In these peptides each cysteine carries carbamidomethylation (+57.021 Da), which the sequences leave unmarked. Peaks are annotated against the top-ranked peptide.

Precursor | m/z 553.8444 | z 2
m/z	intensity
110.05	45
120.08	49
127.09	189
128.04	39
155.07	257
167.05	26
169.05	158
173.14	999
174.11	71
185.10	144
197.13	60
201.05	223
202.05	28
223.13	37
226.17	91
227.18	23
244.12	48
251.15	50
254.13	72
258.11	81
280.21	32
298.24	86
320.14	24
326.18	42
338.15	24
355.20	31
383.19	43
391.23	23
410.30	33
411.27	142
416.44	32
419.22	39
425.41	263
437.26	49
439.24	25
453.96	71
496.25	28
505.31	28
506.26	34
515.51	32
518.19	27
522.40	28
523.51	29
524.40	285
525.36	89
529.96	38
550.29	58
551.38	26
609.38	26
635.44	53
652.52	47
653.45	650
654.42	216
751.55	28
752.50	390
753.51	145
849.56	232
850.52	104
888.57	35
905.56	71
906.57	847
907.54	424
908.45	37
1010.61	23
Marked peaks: 185.10 -> y1 +R(+10.01), 298.24 -> y2 +L, 411.27 -> y3 +L, 524.40 -> y4 +L, 653.45 -> y5 +E, 752.50 -> y6 +V, 849.56 -> y7 +P, 425.41 -> y7²⁺, 906.57 -> y8 +G, 201.05 -> b2 +SL, 258.11 -> b3 +G, 355.20 -> b4 +P, 167.05 -> y1-H2O, 280.21 -> y2-H2O, 635.44 -> y5-H2O, 888.57 -> y8-H2O, 173.14 -> a2, 525.36 -> y4 13C, 654.42 -> y5 13C, 753.51 -> y6 13C, 850.52 -> y7 13C, 907.54 -> y8 13C
ID: SLGPVELLLR(+10.01)
Reliability: high, 99%
Not ruled out: nothing close
Modified residues: a heavy SILAC label on R10 | Calculated mass: 1105.6735 Da | Intensity explained: 72% | Bonds covered: 8 of 9 | Observed mass: 1105.674 Da | Order taken from the database: S1-L2

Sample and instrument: The sample derives from Homo sapiens. MS instrument: Orbitrap Fusion. Low-resolution MS/MS; allow 0.5 m/z on fragment masses.